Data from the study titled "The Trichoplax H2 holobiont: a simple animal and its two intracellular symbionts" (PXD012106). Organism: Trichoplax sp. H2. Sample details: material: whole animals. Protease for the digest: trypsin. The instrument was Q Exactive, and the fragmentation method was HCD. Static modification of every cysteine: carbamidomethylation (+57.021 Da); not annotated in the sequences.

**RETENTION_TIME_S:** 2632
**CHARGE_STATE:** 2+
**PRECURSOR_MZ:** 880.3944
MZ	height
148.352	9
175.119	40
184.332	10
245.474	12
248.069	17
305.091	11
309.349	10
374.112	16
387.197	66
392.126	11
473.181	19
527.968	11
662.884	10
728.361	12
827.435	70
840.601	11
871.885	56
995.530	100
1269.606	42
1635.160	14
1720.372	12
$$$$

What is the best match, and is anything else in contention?
CSGSVNCPAPTNKPDR [0.99]

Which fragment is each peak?
y1+ (175.119); b2+ (248.069); b3+ (305.091); b4-H2O+ (374.112); y3+ (387.197); b4+ (392.126); b5-H2O+ (473.181); y13++ (728.361); y7+ (827.435); prec-NH3++ (871.885); y9+ (995.530); y11+ (1269.606)

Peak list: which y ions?
y1, y3, y7, y9, y11 and y13.

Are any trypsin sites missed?
It has none.